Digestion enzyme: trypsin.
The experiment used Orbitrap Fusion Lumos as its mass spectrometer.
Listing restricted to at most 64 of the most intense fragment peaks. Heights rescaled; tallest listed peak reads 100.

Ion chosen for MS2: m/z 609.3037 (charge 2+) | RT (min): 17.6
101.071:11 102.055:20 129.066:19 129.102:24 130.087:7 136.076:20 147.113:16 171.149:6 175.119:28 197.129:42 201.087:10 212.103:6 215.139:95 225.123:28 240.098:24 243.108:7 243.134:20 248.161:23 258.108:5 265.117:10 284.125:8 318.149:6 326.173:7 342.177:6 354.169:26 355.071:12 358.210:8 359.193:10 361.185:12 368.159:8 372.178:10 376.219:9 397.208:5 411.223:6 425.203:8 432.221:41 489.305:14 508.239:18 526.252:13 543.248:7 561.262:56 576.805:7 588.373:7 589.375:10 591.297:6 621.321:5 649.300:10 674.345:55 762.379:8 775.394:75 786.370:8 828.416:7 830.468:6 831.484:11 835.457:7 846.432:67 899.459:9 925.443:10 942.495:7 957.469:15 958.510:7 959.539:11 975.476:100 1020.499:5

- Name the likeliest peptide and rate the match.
  EIEATLEAADR 99%

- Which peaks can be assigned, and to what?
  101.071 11 unassigned
102.055 20 a1
129.066 19 unassigned
129.102 24 unassigned
130.087 7 unassigned
136.076 20 unassigned
147.113 16 unassigned
171.149 6 unassigned
175.119 28 y1
197.129 42 unassigned
201.087 10 internal-EA
212.103 6 unassigned
215.139 95 a2
225.123 28 b2-H2O
240.098 24 unassigned
243.108 7 unassigned
243.134 20 b2
248.161 23 unassigned
258.108 5 internal-AAD
265.117 10 unassigned
284.125 8 unassigned
318.149 6 unassigned
326.173 7 unassigned
342.177 6 unassigned
354.169 26 b3-H2O
355.071 12 unassigned
358.210 8 unassigned
359.193 10 unassigned
361.185 12 y3
368.159 8 unassigned
372.178 10 b3
376.219 9 unassigned
397.208 5 unassigned
411.223 6 unassigned
425.203 8 b4-H2O
432.221 41 y4
489.305 14 unassigned
508.239 18 unassigned
526.252 13 b5-H2O
543.248 7 y5-H2O
561.262 56 y5
576.805 7 unassigned
588.373 7 unassigned
589.375 10 unassigned
591.297 6 unassigned
621.321 5 unassigned
649.300 10 unassigned
674.345 55 y6
762.379 8 unassigned
775.394 75 y7
786.370 8 unassigned
828.416 7 y8-H2O
830.468 6 unassigned
831.484 11 unassigned
835.457 7 unassigned
846.432 67 y8
899.459 9 unassigned
925.443 10 unassigned
942.495 7 unassigned
957.469 15 y9-H2O
958.510 7 unassigned
959.539 11 unassigned
975.476 100 y9
1020.499 5 unassigned

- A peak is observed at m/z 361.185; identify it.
  The m/z 361.185 peak is y3, meaning the last 3 residues (ADR), charge 1+.

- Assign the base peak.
  The ion y9 gives the peak at m/z 975.476; it corresponds to the last 9 residues (EATLEAADR), charge 1+.